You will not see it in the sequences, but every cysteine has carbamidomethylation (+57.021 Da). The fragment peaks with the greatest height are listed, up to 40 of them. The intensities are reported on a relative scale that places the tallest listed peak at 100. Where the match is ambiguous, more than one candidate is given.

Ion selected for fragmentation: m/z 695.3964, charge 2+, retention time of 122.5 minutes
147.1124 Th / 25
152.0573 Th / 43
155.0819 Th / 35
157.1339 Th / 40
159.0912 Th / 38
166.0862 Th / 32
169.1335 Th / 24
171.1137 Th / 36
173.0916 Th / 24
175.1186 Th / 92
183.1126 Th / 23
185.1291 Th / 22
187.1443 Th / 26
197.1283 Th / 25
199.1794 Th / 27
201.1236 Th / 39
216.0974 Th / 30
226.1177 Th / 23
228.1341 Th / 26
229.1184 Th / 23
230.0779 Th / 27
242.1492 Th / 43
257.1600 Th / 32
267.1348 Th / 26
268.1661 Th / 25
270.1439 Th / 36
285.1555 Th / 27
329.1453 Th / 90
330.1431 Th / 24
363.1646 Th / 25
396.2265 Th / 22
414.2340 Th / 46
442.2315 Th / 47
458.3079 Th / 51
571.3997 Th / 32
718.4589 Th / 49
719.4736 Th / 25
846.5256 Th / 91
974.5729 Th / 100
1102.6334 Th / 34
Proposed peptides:
1) SSLQQQFLALVR	firm, 98%
Chemical formula: C62H104N18O18; Calculated monoisotopic mass: 1388.7776 Da; Precursor mass error: +0.5 ppm; Explained intensity: 32%; Bonds covered: 6 of 11; Protein match: Luciferase-like monooxygenase (Rmet_5936, Q1LAN1); Termini: one end was not made by the enzyme
Marked peaks: 974.57 [y8], 175.12 [y1], 846.53 [y7], 458.31 [y4], 718.46 [y6], 270.14 [b3-18], 1102.63 [y9], 257.16 [y2-17]

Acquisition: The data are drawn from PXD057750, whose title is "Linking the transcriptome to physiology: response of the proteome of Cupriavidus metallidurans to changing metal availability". The sample was obtained from Cupriavidus metallidurans CH34. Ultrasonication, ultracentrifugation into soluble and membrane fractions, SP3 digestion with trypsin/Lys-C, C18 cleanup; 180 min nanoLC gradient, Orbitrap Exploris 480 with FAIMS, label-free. Sample details: medium: Tris-buffered mineral salt medium with sodium gluconate. Enzyme used for proteolysis: trypsin. Acquired on Orbitrap Exploris 480 with HCD.